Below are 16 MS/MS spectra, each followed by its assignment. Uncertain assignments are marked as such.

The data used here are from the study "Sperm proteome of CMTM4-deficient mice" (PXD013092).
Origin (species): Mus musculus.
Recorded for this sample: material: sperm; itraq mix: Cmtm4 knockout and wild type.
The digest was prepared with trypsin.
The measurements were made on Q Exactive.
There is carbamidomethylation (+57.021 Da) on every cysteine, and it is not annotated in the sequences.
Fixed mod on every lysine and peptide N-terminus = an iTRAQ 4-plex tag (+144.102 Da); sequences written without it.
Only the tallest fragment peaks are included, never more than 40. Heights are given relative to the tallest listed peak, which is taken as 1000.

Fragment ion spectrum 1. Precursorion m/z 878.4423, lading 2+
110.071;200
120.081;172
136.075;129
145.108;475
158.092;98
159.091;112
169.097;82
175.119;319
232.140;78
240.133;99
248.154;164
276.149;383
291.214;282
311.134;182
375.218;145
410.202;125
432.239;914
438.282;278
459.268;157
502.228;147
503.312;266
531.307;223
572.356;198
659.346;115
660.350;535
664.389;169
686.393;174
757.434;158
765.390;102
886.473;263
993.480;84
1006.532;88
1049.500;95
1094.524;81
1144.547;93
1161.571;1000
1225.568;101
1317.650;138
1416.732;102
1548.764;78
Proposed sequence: MVGVPAAFDM(ox)MLTGR
ID confidence: possible
Runners-up: MVGVPAAFDMM(ox)LTGR (possible)
The site of the modification is ambiguous.
Neutral mass: 1754.870 Da
Fragment ions for the leading candidate: 175.119 [y1], 232.140 [y2], 1225.568 [y11], 276.149 [b1], 375.218 [b2], 432.239 [b3], 531.307 [b4], 158.092 [y1-NH3], 660.350 [y6-CH4SO], 993.480 [y9-CH4SO], 1161.571 [y11-CH4SO], 1416.732 [y14-CH4SO], 248.154 [a1], 503.312 [a4], 169.097 [int. PA], 240.133 [int. PAA], 502.228 [int. PAAFD], 120.081 [imm. F], 145.108 [intact tag]

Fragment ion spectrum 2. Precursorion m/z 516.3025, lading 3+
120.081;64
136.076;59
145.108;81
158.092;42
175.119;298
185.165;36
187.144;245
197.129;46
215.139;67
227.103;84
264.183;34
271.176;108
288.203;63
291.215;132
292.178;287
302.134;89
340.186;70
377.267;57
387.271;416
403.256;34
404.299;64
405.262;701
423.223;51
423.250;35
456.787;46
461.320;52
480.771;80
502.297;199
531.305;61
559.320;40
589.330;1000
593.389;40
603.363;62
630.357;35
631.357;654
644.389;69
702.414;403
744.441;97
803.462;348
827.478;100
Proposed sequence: FIPEITISDVLR
ID confidence: confident
Runners-up: none close
Molecular formula: C69[13C]3H119N16[15N]O20
Neutral mass: 1545.886 Da
Fragment ions: 175.119 [y1], 288.203 [y2], 387.271 [y3], 502.297 [y4], 589.330 [y5], 702.414 [y6], 803.462 [y7], 292.178 [b1], 405.262 [b2], 631.357 [b4], 744.441 [b5], 158.092 [y1-NH3], 271.176 [y2-NH3], 827.478 [b6-H2O], 264.183 [a1], 377.267 [a2], 603.363 [a4], 187.144 [int. IT-CO], 197.129 [int. IT-H2O], 215.139 [int. IT], 227.103 [int. PE], 302.134 [int. SDV], 340.186 [int. IPE], 120.081 [imm. F], 145.108 [intact tag]

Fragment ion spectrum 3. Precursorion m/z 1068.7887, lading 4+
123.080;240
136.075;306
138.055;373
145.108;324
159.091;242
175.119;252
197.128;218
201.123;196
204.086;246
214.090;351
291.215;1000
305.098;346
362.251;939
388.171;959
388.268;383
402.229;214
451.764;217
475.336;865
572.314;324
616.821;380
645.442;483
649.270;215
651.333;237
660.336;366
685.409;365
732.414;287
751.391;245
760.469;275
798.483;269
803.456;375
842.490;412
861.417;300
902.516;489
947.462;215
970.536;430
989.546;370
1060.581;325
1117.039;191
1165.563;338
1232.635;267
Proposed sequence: EALNIIGDISTSTVSTPVPPPVDDTWLQNTSGHSPTPQR
ID confidence: possible
Runners-up: none close
Neutral mass: 4271.126 Da
Fragment ions: 175.119 [y1], 1117.039 [y20 2+], 1165.563 [y21 2+], 572.314 [b4], 685.409 [b5], 798.483 [b6], 970.536 [b8], 159.091 [imm. W], 145.108 [intact tag]

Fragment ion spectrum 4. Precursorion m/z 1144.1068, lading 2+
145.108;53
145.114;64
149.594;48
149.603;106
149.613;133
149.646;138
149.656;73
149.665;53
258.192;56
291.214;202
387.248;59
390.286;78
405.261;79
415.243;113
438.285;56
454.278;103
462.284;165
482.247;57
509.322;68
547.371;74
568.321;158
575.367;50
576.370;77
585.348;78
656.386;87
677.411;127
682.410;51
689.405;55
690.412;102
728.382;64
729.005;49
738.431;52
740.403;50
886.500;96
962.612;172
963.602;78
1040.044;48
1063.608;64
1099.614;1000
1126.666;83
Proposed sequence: AAQIGAHTLSGACLDPAAFK
ID confidence: probable
Runners-up: none close
Molecular formula: C95[13C]6H163N27[15N]2O29S
Neutral mass: 2286.199 Da
Fragment ions: 291.214 [y1], 438.285 [y2], 509.322 [y3], 677.411 [y5], 415.243 [b3], 585.348 [b5], 656.386 [b6], 568.321 [b5-NH3], 387.248 [a3], 145.108 [intact tag]

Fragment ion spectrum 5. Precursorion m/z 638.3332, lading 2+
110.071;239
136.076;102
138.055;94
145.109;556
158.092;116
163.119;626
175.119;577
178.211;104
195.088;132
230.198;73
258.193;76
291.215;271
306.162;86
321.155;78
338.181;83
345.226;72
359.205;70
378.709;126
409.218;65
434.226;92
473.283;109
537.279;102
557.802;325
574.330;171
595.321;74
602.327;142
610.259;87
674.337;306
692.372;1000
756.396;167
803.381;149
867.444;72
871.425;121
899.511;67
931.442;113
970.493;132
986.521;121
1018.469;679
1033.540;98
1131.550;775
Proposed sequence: LSQEHQAYR
ID confidence: confident
Runners-up: none close
Molecular formula: C52[13C]3H86N17[15N]O17
Neutral mass: 1274.652 Da
Fragment ions: 175.119 [y1], 338.181 [y2], 409.218 [y3], 537.279 [y4], 674.337 [y5], 803.381 [y6], 931.442 [y7], 1018.469 [y8], 258.193 [b1], 345.226 [b2], 473.283 [b3], 602.327 [b4], 867.444 [b6], 434.226 [b6 2+], 158.092 [y1-NH3], 321.155 [y2-NH3], 230.198 [a1], 574.330 [a4], 110.071 [imm. H], 136.076 [imm. Y], 145.109 [intact tag]

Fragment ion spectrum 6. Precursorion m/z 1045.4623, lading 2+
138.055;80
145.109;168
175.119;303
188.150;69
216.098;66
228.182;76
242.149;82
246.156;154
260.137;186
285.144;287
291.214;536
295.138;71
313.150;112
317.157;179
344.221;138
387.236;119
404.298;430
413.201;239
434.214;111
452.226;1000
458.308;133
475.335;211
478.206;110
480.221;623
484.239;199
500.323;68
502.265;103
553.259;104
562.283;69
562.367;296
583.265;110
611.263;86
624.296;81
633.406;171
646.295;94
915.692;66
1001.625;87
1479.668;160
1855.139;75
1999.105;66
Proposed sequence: DGYMPSQYNSQNWEAR
ID confidence: probable
Runners-up: none close
Molecular formula: C87[13C]3H128N25[15N]O30S
Neutral mass: 2088.910 Da
Fragment ions: 175.119 [y1], 246.156 [y2], 1479.668 [y12], 260.137 [b1], 317.157 [b2], 480.221 [b3], 611.263 [b4], 452.226 [a3], 583.265 [a4], 295.138 [int. PSQ-H2O], 313.150 [int. PSQ], 145.109 [intact tag]

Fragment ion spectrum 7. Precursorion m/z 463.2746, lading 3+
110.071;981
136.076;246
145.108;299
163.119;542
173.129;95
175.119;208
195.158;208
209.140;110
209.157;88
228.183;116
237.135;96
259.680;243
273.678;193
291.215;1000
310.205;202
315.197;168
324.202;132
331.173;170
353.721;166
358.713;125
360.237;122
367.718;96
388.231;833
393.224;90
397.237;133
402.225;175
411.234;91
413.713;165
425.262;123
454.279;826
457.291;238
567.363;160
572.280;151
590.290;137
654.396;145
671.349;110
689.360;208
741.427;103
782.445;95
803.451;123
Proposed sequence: KETSSLYK
ID confidence: confident
Runners-up: none close
Molecular formula: C54[13C]9H106N13[15N]3O18
Neutral mass: 1386.802 Da
Fragment ions: 291.215 [y1], 454.279 [y2], 567.363 [y3], 654.396 [y4], 741.427 [y5], 209.157 [b1 2+], 273.678 [b2 2+], 324.202 [b3 2+], 367.718 [b4 2+], 411.234 [b5 2+], 315.197 [b3-H2O 2+], 358.713 [b4-H2O 2+], 803.451 [b5-H2O], 402.225 [b5-H2O 2+], 136.076 [imm. Y], 145.108 [intact tag]

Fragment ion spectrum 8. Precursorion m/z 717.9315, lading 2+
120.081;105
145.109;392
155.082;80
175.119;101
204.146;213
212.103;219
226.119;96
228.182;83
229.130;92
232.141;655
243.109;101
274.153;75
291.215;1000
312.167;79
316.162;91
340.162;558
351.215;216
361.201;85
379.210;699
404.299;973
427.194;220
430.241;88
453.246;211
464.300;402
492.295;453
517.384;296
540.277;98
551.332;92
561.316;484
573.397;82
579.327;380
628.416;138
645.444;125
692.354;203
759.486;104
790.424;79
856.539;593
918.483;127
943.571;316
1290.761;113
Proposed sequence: SFLSPNQILK
ID confidence: confident
Runners-up: none close
Molecular formula: C61[13C]6H111N15[15N]2O17
Neutral mass: 1433.848 Da
Fragment ions: 291.215 [y1], 404.299 [y2], 517.384 [y3], 645.444 [y4], 759.486 [y5], 856.539 [y6], 943.571 [y7], 232.141 [b1], 379.210 [b2], 492.295 [b3], 579.327 [b4], 790.424 [b6], 918.483 [b7], 628.416 [y4-NH3], 361.201 [b2-H2O], 561.316 [b4-H2O], 204.146 [a1], 351.215 [a2], 464.300 [a3], 551.332 [a4], 212.103 [int. PN], 243.109 [int. NQ], 340.162 [int. PNQ], 427.194 [int. SPNQ], 453.246 [int. PNQI], 120.081 [imm. F], 145.109 [intact tag]

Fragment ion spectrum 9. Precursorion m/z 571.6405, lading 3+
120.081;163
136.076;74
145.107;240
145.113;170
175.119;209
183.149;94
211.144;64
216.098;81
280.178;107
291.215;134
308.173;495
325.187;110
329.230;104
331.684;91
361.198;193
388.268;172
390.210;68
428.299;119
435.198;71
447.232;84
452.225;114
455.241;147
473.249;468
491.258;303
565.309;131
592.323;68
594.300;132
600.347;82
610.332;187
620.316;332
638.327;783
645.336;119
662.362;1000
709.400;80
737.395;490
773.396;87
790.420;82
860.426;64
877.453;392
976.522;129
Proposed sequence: STGTFVVSQPLNYR
ID confidence: confident
Runners-up: none close
Molecular formula: C74[13C]3H121N20[15N]O23
Neutral mass: 1711.900 Da
Fragment ions: 175.119 [y1], 452.225 [y3], 565.309 [y4], 662.362 [y5], 331.684 [y5 2+], 790.420 [y6], 877.453 [y7], 976.522 [y8], 390.210 [b3], 491.258 [b4], 638.327 [b5], 737.395 [b6], 435.198 [y3-NH3], 645.336 [y5-NH3], 773.396 [y6-NH3], 860.426 [y7-NH3], 473.249 [b4-H2O], 620.316 [b5-H2O], 610.332 [a5], 709.400 [a6], 183.149 [int. PL-CO], 211.144 [int. PL], 216.098 [int. SQ], 325.187 [int. PLN], 120.081 [imm. F], 136.076 [imm. Y]

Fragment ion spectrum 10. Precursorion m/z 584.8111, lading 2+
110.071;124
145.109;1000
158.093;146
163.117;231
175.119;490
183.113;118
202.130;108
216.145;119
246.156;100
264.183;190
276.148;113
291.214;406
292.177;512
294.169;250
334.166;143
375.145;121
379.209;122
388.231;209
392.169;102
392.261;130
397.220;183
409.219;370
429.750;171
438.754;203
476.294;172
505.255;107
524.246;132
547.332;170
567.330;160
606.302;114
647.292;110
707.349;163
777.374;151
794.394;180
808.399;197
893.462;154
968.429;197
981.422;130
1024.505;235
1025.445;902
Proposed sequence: MVGGCQTK
ID confidence: probable
Runners-up: none close
Molecular formula: C42[13C]6H85N13[15N]2O14S2
Neutral mass: 1167.608 Da
Fragment ions: 291.214 [y1], 392.261 [y2], 794.394 [y6], 893.462 [y7], 276.148 [b1], 777.374 [y6-NH3], 145.109 [intact tag]

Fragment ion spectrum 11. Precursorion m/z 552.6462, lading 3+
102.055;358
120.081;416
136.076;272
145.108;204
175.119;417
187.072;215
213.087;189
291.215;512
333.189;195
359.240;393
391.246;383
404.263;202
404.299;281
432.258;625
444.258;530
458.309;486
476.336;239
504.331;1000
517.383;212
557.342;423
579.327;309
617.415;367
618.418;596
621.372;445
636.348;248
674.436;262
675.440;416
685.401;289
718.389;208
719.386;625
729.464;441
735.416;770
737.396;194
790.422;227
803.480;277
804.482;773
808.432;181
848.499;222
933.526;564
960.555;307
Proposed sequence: STVFGTALNYVALR
ID confidence: confident
Runners-up: none close
Molecular formula: C73[13C]3H122N19[15N]O21
Neutral mass: 1654.917 Da
Fragment ions: 175.119 [y1], 359.240 [y3], 458.309 [y4], 621.372 [y5], 735.416 [y6], 848.499 [y7], 333.189 [b2], 432.258 [b3], 579.327 [b4], 636.348 [b5], 737.396 [b6], 808.432 [b7], 718.389 [y6-NH3], 719.386 [b6-H2O], 790.422 [b7-H2O], 404.263 [a3], 120.081 [imm. F], 136.076 [imm. Y], 145.108 [intact tag]

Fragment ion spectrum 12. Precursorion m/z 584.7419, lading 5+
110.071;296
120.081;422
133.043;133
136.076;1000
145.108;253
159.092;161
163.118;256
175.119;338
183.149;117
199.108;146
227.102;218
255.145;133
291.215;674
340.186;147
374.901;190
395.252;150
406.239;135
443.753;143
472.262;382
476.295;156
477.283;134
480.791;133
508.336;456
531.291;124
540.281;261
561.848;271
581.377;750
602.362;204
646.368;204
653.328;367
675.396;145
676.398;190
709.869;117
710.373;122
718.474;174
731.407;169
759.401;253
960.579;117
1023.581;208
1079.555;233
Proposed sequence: HLLPLVQCPTLIVHGEKDPLVPR
ID confidence: probable
Runners-up: none close
Molecular formula: C128[13C]6H223N35[15N]2O33S
Neutral mass: 2918.673 Da
Fragment ions: 175.119 [y1], 581.377 [y5], 646.368 [y10 2+], 395.252 [b2], 508.336 [b3], 718.474 [b5], 255.145 [y2-NH3], 476.295 [y7-NH3 2+], 110.071 [imm. H], 133.043 [imm. C(cam)], 145.108 [intact tag]

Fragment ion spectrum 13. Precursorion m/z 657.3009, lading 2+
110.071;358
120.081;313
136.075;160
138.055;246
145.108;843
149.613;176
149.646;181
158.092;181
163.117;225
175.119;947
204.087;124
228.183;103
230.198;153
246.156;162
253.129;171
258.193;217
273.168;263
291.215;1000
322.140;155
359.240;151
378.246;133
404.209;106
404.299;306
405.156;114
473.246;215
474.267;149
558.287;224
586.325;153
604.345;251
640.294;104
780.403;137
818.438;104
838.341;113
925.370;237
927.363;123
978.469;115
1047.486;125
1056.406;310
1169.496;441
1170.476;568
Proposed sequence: LMSSAEESCR
ID confidence: probable
Runners-up: none close
Molecular formula: C48[13C]3H88N15[15N]O20S2
Neutral mass: 1312.587 Da
Fragment ions: 175.119 [y1], 838.341 [y7], 925.370 [y8], 1056.406 [y9], 258.193 [b1], 158.092 [y1-NH3], 405.156 [y3-NH3], 230.198 [a1], 145.108 [intact tag]

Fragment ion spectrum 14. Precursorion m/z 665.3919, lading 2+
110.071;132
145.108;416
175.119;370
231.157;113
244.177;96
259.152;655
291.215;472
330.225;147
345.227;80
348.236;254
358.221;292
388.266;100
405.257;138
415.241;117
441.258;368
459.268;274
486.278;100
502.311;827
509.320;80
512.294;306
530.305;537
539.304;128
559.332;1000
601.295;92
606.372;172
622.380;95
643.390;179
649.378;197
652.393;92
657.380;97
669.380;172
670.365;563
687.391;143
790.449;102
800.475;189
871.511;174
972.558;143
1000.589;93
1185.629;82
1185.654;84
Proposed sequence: NVTAIQGPGGK
ID confidence: confident
Runners-up: none close
Molecular formula: C52[13C]6H100N16[15N]2O17
Neutral mass: 1328.769 Da
Fragment ions: 291.215 [y1], 348.236 [y2], 405.257 [y3], 502.311 [y4], 559.332 [y5], 687.391 [y6], 800.475 [y7], 871.511 [y8], 972.558 [y9], 259.152 [b1], 358.221 [b2], 459.268 [b3], 530.305 [b4], 643.390 [b5], 670.365 [y6-NH3], 441.258 [b3-H2O], 512.294 [b4-H2O], 231.157 [a1], 330.225 [a2], 145.108 [intact tag]

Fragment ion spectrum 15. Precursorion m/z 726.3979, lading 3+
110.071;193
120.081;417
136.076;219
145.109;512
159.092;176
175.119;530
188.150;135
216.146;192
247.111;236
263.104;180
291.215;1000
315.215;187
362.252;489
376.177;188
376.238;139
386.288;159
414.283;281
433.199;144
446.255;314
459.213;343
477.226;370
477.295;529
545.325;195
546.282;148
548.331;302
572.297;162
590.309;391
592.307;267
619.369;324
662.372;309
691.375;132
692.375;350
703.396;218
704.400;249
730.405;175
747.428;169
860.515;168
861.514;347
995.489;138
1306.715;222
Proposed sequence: KQSFITPTAVVYTYDR
ID confidence: possible
Runners-up: none close
Neutral mass: 2176.172 Da
Fragment ions: 175.119 [y1], 120.081 [imm. F], 136.076 [imm. Y], 145.109 [intact tag]

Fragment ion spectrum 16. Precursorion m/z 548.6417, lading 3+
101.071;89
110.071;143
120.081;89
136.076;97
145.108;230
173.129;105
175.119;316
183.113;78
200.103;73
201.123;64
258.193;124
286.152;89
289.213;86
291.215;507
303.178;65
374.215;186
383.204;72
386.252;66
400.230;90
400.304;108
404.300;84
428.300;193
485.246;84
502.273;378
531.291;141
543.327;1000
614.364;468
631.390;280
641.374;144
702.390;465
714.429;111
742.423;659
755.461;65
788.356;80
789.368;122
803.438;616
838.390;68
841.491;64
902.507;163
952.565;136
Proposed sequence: LGLDAQVTSIQAQR
ID confidence: confident
Runners-up: none close
Molecular formula: C67[13C]3H122N21[15N]O23
Neutral mass: 1642.903 Da
Fragment ions: 175.119 [y1], 303.178 [y2], 374.215 [y3], 502.273 [y4], 702.390 [y6], 803.438 [y7], 902.507 [y8], 258.193 [b1], 428.300 [b3], 543.327 [b4], 614.364 [b5], 742.423 [b6], 841.491 [b7], 286.152 [y2-NH3], 485.246 [y4-NH3], 400.304 [a3], 714.429 [a6], 173.129 [int. VT-CO], 183.113 [int. VT-H2O], 200.103 [int. AQ], 201.123 [int. VT], 101.071 [imm. Q], 145.108 [intact tag]